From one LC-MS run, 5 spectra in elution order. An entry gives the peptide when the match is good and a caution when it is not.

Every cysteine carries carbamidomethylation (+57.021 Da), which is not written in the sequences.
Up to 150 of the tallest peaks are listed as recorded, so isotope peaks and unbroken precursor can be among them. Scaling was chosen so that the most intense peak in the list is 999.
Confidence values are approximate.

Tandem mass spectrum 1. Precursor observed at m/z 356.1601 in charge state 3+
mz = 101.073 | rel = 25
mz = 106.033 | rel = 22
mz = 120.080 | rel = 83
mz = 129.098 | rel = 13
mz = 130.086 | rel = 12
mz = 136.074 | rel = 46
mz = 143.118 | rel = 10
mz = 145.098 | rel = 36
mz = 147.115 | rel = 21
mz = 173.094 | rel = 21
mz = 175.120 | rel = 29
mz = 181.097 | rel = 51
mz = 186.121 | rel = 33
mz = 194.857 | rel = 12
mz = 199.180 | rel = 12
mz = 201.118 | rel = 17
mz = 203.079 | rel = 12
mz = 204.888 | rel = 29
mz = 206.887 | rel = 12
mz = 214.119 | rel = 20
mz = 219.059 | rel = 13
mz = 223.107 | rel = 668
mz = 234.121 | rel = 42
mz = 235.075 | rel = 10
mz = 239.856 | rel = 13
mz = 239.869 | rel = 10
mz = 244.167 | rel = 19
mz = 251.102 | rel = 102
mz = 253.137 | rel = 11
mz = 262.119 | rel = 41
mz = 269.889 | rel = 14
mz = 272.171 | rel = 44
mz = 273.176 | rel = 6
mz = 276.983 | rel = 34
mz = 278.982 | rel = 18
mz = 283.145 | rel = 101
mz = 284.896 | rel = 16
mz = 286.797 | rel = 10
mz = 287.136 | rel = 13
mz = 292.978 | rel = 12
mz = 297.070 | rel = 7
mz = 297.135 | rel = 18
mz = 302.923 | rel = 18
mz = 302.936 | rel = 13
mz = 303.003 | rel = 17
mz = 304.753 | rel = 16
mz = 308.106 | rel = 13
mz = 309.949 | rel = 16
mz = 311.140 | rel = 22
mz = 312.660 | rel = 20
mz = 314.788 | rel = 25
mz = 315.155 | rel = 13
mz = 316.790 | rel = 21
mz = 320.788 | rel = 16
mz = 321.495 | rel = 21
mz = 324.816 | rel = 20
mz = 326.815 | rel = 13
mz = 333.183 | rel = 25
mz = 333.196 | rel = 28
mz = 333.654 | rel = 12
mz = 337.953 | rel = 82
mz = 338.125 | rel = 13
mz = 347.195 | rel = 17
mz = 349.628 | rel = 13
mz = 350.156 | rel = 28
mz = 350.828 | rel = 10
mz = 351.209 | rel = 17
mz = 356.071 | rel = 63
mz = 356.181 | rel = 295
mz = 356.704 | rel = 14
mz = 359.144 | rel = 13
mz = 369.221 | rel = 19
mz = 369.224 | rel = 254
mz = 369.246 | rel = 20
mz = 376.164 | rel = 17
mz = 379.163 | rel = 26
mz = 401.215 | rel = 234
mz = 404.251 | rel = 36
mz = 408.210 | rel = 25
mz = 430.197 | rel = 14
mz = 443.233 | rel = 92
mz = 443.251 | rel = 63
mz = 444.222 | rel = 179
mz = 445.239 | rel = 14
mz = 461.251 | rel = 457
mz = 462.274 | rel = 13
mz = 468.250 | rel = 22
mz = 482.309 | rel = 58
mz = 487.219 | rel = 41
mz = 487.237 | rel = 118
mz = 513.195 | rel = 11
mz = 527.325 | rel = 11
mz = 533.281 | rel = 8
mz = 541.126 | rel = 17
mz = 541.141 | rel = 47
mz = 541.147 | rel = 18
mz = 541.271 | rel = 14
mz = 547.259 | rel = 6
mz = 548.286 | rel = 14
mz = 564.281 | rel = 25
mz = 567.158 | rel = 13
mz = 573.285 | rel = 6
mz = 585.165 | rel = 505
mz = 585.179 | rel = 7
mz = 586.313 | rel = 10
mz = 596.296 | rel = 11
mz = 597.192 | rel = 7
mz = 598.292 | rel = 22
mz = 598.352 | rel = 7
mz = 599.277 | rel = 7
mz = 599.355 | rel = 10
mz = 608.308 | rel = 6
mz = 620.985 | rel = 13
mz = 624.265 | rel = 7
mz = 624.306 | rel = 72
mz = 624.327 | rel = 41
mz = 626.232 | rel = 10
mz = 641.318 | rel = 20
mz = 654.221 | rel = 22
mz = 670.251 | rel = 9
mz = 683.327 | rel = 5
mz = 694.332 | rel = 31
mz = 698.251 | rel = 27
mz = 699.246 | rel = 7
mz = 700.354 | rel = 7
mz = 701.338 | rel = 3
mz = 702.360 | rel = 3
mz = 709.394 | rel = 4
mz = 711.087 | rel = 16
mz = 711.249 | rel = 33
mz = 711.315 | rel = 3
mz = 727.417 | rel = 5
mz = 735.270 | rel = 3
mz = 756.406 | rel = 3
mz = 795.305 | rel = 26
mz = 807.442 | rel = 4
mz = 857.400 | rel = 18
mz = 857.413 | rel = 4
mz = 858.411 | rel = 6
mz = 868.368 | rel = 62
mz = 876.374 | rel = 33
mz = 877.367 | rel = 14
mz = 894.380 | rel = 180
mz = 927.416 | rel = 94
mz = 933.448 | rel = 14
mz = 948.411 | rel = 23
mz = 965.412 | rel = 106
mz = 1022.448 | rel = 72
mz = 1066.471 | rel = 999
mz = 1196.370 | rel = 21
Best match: TAVCDIPPR and a potassium ion in place of a proton (+37.956 Da), position not fixed by the fragments
Reliability: 90%
Competing matches: -
Identified fragments: {"175.12": "y1", "272.17": "y2", "369.22": "y3", "482.31": "y4", "894.38": "y7", "965.41": "y8", "173.09": "b2", "585.17": "b5", "698.25": "b6", "795.31": "b7", "351.21": "y3-H2O", "876.37": "y7-H2O", "948.41": "y8-NH3", "567.16": "b5-H2O", "145.10": "a2", "244.17": "a3", "350.16": "prec-H2O+++", "1066.47": "prec", "273.18": "y2 13C"}

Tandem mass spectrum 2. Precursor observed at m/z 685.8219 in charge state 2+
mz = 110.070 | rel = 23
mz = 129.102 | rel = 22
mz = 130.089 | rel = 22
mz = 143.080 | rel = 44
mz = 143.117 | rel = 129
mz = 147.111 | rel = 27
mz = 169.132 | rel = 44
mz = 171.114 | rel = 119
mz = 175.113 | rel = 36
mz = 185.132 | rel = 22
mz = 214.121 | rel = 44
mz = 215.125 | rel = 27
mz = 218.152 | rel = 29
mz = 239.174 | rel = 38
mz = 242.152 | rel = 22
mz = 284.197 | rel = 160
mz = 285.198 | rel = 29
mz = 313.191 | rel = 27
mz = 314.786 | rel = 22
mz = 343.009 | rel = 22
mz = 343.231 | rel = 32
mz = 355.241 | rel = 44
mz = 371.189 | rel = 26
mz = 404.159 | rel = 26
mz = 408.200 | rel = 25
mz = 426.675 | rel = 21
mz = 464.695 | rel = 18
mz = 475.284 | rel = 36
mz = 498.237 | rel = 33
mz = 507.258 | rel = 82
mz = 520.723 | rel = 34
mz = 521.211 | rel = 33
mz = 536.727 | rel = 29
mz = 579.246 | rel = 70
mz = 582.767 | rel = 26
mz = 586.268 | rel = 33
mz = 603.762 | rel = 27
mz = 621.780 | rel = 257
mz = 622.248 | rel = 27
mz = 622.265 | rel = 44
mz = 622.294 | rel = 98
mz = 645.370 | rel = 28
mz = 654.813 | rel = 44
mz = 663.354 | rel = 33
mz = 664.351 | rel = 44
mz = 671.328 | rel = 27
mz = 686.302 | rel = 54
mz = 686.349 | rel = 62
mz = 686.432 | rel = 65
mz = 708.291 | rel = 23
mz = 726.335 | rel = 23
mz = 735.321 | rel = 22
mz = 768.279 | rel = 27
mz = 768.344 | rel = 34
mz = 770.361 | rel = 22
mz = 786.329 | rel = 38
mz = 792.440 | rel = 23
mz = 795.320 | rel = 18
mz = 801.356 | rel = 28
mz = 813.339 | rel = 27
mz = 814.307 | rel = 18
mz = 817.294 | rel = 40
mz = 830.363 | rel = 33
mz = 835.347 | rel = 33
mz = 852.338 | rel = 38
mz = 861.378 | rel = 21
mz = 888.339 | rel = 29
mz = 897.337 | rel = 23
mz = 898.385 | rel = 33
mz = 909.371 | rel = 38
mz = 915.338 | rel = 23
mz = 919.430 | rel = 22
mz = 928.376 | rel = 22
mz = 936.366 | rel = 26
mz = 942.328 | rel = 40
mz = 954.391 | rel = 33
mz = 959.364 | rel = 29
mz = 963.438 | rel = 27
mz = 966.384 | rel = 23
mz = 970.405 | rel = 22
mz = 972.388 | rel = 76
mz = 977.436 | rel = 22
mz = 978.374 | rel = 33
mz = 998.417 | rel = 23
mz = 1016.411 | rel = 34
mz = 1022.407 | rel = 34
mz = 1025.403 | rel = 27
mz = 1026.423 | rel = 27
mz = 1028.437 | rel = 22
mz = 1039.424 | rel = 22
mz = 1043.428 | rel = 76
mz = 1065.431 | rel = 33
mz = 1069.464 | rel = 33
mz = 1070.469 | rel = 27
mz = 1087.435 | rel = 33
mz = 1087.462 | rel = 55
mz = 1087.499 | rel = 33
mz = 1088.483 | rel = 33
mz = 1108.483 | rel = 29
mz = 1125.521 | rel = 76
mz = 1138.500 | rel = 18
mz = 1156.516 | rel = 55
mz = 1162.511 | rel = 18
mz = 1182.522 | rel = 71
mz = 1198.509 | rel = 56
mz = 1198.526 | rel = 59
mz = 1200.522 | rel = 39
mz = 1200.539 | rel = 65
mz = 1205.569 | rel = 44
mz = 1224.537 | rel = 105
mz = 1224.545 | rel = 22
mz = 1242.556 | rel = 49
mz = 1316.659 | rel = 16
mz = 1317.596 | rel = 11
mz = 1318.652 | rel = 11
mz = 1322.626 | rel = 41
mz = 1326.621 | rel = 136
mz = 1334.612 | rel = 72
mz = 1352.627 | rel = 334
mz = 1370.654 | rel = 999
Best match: GILAADESTGSIAK with a calcium ion in place of two protons (+37.947 Da); the site is not settled
Reliability: 90%
Competing matches: -
Identified fragments: {"147.11": "y1", "218.15": "y2", "475.28": "y5", "830.36": "y8", "1016.41": "y10", "1087.46": "y11", "1200.54": "y12", "171.11": "b2", "284.20": "b3", "355.24": "b4", "708.29": "b7", "795.32": "b8", "1224.54": "b13", "129.10": "y1-H2O", "130.09": "y1-NH3", "645.37": "y7-H2O", "813.34": "y8-NH3", "928.38": "y9-NH3", "998.42": "y10-H2O", "1069.46": "y11-H2O", "1182.52": "y12-H2O", "1022.41": "b11-H2O", "143.12": "a2", "1370.65": "prec", "285.20": "b3 13C", "1070.47": "y11-H2O 13C"}

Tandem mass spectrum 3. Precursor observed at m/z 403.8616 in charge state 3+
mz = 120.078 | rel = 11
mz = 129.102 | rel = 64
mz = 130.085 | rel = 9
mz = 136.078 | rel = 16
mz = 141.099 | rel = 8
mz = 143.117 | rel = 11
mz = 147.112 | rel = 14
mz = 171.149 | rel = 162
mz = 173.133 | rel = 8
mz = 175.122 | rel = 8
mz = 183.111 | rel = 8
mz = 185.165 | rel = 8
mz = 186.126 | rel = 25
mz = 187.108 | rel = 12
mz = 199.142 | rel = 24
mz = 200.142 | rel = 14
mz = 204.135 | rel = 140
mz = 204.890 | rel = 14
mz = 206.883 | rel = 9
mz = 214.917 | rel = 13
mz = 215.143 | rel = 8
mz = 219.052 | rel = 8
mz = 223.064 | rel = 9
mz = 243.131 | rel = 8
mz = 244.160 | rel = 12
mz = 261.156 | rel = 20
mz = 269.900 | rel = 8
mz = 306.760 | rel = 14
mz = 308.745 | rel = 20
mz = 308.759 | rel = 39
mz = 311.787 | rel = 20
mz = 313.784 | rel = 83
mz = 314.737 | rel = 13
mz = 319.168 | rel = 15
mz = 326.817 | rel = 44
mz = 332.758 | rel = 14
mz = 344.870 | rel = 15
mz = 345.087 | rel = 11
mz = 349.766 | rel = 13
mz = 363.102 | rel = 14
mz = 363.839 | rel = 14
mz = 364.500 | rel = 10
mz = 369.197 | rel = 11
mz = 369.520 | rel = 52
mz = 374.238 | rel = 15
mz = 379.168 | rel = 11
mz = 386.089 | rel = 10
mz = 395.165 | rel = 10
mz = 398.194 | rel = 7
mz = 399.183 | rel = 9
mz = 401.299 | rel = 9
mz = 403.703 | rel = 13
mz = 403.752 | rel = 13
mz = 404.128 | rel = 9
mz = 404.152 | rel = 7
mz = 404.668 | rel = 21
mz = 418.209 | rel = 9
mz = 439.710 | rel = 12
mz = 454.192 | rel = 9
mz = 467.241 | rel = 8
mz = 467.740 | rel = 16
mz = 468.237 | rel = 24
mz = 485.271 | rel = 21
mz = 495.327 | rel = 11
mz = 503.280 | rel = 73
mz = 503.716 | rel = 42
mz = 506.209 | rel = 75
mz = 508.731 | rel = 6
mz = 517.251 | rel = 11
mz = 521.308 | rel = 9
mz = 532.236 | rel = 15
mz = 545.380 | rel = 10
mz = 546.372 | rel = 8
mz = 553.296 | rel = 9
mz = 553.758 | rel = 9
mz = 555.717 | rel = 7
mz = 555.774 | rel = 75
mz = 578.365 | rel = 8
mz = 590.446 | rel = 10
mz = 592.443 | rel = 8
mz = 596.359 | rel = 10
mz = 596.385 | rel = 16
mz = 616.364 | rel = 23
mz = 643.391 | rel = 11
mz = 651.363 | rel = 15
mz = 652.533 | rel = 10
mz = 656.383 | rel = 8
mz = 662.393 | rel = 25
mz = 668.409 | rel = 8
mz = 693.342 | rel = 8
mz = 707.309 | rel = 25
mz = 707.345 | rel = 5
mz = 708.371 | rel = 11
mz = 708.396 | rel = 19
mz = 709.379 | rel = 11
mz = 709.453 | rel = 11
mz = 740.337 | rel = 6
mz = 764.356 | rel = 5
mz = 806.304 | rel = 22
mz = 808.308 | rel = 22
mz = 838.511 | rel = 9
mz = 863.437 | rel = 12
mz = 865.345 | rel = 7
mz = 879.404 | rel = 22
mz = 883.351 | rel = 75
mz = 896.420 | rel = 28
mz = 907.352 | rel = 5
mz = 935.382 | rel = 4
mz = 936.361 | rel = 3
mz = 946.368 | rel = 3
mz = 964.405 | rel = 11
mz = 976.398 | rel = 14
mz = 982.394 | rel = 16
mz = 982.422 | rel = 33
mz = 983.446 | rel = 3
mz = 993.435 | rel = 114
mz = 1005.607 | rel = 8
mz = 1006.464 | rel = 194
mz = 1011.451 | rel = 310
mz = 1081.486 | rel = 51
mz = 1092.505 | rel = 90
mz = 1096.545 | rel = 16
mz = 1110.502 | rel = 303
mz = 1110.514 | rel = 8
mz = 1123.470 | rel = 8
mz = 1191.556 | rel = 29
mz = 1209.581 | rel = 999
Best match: VVDALGNAIDGK with a calcium ion in place of two protons (+37.947 Da) (unlocalised)
Reliability: 25%
Competing matches: -
Identified fragments: {"147.11": "y1", "204.14": "y2", "503.28": "y5", "1011.45": "y10", "1110.50": "y11", "199.14": "b2", "707.31": "b7", "1006.46": "b10", "129.10": "y1-H2O", "130.09": "y1-NH3", "187.11": "y2-NH3", "485.27": "y5-H2O", "993.44": "y10-H2O", "1092.51": "y11-H2O", "171.15": "a2", "398.19": "prec-NH3+++", "1209.58": "prec"}

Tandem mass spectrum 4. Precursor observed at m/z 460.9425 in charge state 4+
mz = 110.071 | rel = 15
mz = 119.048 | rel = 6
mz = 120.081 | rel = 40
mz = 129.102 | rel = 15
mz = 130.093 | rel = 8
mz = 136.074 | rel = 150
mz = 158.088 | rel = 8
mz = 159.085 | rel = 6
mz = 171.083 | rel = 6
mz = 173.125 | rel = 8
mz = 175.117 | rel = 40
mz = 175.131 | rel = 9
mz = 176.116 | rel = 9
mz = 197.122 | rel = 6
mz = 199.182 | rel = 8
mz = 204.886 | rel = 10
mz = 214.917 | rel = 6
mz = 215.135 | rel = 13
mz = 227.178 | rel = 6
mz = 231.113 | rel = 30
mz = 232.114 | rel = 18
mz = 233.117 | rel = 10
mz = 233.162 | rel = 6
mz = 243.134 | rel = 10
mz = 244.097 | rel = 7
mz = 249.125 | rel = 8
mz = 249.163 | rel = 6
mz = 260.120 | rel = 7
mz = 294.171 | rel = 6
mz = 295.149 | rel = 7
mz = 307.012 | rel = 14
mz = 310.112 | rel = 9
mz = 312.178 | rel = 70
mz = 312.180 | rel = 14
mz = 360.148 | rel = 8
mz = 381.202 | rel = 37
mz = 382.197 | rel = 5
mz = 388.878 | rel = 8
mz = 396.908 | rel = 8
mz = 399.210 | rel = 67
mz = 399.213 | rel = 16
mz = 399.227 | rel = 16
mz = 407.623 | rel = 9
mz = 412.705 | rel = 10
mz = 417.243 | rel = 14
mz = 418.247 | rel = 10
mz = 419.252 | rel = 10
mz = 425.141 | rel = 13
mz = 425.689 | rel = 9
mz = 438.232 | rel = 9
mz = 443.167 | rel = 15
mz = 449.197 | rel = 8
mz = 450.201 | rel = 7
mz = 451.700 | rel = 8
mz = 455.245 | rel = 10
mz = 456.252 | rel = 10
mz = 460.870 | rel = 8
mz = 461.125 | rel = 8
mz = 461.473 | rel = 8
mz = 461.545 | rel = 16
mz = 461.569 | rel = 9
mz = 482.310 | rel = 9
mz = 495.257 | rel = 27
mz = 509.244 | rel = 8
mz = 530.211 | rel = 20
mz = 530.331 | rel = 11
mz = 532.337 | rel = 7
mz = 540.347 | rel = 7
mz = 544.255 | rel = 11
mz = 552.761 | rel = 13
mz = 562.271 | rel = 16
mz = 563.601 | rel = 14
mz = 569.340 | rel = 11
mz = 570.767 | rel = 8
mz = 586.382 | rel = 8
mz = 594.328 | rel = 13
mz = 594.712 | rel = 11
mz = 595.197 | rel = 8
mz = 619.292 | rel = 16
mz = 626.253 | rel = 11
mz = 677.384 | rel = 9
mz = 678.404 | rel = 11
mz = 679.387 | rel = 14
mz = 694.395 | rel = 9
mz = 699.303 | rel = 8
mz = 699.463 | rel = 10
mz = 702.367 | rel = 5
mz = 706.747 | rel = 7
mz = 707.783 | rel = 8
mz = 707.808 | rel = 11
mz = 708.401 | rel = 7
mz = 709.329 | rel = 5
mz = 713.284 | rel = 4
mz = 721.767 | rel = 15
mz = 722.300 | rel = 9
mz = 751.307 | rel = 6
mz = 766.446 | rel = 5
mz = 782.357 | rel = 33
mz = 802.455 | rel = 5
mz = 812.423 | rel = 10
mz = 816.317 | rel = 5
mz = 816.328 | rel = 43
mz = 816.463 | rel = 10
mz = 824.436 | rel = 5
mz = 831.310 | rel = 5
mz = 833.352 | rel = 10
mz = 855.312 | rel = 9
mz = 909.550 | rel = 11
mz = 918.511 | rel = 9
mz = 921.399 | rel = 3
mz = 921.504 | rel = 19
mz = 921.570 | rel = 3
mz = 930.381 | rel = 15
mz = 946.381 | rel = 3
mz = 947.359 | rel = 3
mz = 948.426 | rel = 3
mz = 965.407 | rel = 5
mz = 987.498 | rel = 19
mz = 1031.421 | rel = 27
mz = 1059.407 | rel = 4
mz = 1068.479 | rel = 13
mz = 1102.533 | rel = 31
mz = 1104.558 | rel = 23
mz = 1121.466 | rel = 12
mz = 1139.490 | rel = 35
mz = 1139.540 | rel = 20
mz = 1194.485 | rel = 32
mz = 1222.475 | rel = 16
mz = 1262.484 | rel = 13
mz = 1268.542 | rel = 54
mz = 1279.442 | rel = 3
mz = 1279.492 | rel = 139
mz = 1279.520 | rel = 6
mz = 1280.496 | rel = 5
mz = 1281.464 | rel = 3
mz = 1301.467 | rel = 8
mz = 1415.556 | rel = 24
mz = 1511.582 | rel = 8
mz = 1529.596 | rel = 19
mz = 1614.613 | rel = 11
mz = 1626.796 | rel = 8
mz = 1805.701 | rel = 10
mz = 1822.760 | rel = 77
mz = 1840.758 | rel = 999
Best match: LISWYDNEYGYSHR and a calcium ion in place of two protons (+37.947 Da), position not fixed by the fragments
Reliability: 90%
Competing matches: -
From protein: Glyceraldehyde-3-phosphate dehydrogenase (GAPDHS, H2QG30)
Identified fragments: {"175.12": "y1", "312.18": "y2", "399.21": "y3", "562.27": "y4", "619.29": "y5", "782.36": "y6", "1614.61": "y12", "227.18": "b2", "816.33": "b6", "930.38": "b7", "1059.41": "b8", "1222.48": "b9", "1279.49": "b10", "1529.60": "b12", "295.15": "y2-NH3", "381.20": "y3-H2O", "544.26": "y4-H2O", "1262.48": "b10-NH3", "1511.58": "b12-H2O", "199.18": "a2", "1031.42": "a8", "1194.49": "a9", "1840.76": "prec", "110.07": "Imm-H", "136.07": "Imm-Y", "1280.50": "b10 13C"}

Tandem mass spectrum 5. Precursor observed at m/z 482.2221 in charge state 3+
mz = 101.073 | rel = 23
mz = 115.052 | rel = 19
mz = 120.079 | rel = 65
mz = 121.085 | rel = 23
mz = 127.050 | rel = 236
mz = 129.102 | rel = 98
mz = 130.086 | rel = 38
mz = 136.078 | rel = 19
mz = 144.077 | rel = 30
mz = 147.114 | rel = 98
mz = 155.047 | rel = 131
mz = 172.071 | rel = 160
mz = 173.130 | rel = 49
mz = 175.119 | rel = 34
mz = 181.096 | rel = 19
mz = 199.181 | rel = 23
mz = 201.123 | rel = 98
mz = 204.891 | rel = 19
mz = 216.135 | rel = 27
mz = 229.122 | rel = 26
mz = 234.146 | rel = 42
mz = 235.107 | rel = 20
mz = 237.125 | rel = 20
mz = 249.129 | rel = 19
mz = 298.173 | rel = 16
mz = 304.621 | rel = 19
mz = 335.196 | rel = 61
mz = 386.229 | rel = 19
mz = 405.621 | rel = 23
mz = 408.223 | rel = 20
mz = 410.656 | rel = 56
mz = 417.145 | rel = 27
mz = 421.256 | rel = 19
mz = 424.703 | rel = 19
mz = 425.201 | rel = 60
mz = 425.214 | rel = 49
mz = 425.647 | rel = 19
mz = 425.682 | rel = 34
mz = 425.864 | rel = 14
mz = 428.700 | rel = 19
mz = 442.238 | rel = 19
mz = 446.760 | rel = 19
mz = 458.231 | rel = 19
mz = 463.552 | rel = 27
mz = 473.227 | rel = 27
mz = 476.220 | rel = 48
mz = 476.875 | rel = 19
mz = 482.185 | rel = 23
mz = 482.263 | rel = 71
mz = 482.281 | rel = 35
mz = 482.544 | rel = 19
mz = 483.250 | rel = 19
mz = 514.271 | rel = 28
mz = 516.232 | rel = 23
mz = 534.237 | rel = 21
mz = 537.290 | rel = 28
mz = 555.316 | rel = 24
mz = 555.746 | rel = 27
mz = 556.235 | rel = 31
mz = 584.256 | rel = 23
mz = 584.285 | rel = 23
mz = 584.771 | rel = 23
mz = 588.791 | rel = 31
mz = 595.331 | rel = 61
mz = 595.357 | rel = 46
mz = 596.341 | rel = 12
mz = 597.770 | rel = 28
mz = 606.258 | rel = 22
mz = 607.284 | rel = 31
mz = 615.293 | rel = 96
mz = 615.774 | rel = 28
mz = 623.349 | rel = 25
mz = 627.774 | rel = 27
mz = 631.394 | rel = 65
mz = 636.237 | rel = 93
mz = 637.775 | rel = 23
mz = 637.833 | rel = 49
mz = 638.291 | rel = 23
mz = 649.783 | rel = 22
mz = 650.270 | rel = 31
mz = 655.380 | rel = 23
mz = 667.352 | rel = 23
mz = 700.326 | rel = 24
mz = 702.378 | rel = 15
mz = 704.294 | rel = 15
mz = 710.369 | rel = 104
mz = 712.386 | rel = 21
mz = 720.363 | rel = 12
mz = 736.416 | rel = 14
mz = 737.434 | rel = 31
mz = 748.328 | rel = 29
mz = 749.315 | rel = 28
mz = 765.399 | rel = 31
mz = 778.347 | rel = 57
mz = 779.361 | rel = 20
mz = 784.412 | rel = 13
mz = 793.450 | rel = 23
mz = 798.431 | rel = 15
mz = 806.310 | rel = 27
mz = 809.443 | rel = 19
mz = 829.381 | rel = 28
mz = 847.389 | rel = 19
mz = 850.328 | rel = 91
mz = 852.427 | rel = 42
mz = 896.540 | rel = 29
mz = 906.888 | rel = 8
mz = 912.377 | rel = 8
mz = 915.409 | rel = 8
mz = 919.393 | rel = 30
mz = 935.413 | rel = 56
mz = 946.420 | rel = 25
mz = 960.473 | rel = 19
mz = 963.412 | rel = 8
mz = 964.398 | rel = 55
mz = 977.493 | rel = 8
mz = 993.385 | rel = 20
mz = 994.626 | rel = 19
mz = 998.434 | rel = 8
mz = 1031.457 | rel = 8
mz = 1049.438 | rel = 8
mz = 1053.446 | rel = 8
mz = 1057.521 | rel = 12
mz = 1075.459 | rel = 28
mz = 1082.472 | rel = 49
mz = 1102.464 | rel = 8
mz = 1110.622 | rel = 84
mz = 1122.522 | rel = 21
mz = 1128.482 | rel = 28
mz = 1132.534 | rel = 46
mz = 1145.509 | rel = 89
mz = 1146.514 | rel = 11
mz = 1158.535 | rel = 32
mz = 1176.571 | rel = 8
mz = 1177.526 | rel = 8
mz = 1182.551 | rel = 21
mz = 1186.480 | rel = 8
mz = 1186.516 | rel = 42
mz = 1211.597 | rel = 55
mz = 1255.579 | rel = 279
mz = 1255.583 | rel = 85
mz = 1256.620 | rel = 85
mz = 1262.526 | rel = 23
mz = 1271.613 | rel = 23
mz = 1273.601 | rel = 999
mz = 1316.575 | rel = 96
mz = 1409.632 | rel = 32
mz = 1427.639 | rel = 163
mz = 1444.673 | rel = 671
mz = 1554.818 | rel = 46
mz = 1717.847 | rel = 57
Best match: GNPTVEVDLFTSK with a calcium ion in place of two protons (+37.947 Da); the site is not settled
Reliability: 90%
Competing matches: -
Identified fragments: {"147.11": "y1", "234.15": "y2", "335.20": "y3", "595.36": "y5", "298.17": "y5++", "710.37": "y6", "809.44": "y7", "1176.57": "y10", "1273.60": "y11", "172.07": "b2", "636.24": "b6", "850.33": "b8", "963.41": "b9", "129.10": "y1-H2O", "130.09": "y1-NH3", "216.14": "y2-H2O", "1158.54": "y10-H2O", "1255.58": "y11-H2O", "155.05": "b2-NH3", "144.08": "a2", "935.41": "a9", "476.22": "prec-H2O+++", "1444.67": "prec", "120.08": "Imm-F"}

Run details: Organisms in this study: Pan troglodytes and Pongo pygmaeus. Sample details: material: sperm cells. Digestion of the proteins employed trypsin. Which instrument? Orbitrap Fusion.